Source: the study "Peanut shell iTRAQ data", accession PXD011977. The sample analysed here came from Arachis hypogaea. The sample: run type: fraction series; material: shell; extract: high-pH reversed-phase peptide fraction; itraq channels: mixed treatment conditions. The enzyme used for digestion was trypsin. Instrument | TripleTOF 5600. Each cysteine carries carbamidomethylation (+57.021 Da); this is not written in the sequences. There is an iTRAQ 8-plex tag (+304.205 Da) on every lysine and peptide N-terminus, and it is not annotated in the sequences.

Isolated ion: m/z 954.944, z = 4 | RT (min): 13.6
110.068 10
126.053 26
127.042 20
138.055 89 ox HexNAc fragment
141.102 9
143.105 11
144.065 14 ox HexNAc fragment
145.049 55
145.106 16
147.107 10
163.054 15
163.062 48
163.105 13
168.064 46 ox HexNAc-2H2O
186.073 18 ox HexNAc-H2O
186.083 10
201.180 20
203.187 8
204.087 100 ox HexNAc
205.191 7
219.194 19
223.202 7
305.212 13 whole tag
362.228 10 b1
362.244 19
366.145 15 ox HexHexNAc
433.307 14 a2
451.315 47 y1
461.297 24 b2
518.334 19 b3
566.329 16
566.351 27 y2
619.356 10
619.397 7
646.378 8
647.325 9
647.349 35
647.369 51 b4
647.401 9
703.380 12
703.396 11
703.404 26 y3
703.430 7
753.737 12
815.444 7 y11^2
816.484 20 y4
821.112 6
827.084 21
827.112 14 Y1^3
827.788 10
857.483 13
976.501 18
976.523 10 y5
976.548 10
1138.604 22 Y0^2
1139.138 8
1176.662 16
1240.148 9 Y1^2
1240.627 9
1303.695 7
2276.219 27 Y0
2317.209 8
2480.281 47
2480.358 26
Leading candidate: GVGEPLN(+1540.53)ETVCIHDK - 90%
Mods: an N-glycan of composition HexNAc2Hex7 on N7
Calculated monoisotopic mass: 3815.7377 Da
Backbone bonds with an ion: 9 of 14
Precursor neutral mass: 3815.747 Da
Order not shown by the fragments: P5-V10